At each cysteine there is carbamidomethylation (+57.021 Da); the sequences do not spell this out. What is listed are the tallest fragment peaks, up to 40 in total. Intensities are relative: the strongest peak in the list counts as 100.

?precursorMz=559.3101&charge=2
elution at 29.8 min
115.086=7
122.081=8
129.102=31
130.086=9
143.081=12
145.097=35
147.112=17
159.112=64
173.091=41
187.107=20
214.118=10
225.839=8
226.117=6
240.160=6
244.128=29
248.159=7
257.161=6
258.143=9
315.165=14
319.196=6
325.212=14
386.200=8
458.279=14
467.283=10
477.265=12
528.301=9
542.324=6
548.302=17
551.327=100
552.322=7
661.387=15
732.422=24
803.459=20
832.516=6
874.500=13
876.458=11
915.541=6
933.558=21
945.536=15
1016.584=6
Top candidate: TAAAAALASAATK - firm
Modifications: none
Formula: C47H84N14O17
Calculated monoisotopic mass: 1116.6139 Da
Mass error: -7.4 ppm
Matched intensity: 51%
Protein match: SWI/SNF complex subunit SMARCC1 (SMARCC1, Q92922)
Species: Homo sapiens
Measured neutral mass: 1116.606 Da
Cleavage: one end was not made by the enzyme
Peak labels: 147.112 [y1+], 248.159 [y2+], 319.196 [y3+], 477.265 [y5+], 548.302 [y6+], 661.387 [y7+], 732.422 [y8+], 803.459 [y9+], 874.500 [y10+], 945.536 [y11+], 173.091 [b2+], 244.128 [b3+], 315.165 [b4+], 386.200 [b5+], 129.102 [y1-H2O+], 130.086 [y1-NH3+], 226.117 [b3-H2O+], 145.097 [a2+], 115.086 [int AA-CO], 143.081 [int AA], 214.118 [int AAA]

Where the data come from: Source organism: Homo sapiens. Protein cleavage by trypsin. Instrument = Q Exactive; fragmentation = HCD.